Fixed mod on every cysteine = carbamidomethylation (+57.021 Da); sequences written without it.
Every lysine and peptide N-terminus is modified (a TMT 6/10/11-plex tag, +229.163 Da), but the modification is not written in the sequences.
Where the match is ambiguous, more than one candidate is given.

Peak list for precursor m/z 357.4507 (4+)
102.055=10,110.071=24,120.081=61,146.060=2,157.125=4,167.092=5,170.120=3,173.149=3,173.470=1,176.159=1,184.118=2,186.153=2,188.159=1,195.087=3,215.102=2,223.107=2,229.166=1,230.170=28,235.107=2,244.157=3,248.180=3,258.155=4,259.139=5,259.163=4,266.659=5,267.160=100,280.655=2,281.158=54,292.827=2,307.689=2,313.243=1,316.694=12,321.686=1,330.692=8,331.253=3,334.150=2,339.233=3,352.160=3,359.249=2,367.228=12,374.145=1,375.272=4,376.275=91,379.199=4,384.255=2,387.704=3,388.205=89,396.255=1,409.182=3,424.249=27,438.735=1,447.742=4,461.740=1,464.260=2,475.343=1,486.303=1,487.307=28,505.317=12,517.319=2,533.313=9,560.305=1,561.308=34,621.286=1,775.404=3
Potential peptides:
1. HGHVDFEK (near certain)
Mass error: -2.3 ppm; Cleavages seen: 7 of 7; Protein: Vacuolar protein sorting/targeting protein 10 (CTHT_0009300, G0S0A2); Observed mass: 1425.774 Da; Residues whose order the peaks leave open: none
Ion assignments: {"imm. E": 102.055, "imm. H": 110.071, "imm. F": 120.081, "int. GH-CO": 167.092, "b1^2": 184.118, "int. GH": 195.087, "int. VD": 215.102, "tag ion": 230.170, "y2-H2O^2": 244.157, "b5^3": 259.139, "b3^2": 281.158, "b4-H2O^2": 321.686, "b4^2": 330.692, "a1": 339.233, "int. HVD": 352.160, "y1-NH3": 359.249, "b1": 367.228, "y1": 376.275, "b5-H2O^2": 379.199, "b5^2": 388.205, "a2": 396.255, "int. GHVD": 409.182, "b2": 424.249, "b6^2": 461.740, "y2-H2O": 487.307, "y2": 505.317, "a3": 533.313, "b3": 561.308, "b5": 775.404}

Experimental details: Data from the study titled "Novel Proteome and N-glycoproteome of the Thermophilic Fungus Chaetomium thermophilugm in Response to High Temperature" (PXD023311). Sample source (organism): Thermochaetoides thermophila. The protease used was trypsin. How were the spectra acquired? On Q Exactive Plus, using HCD.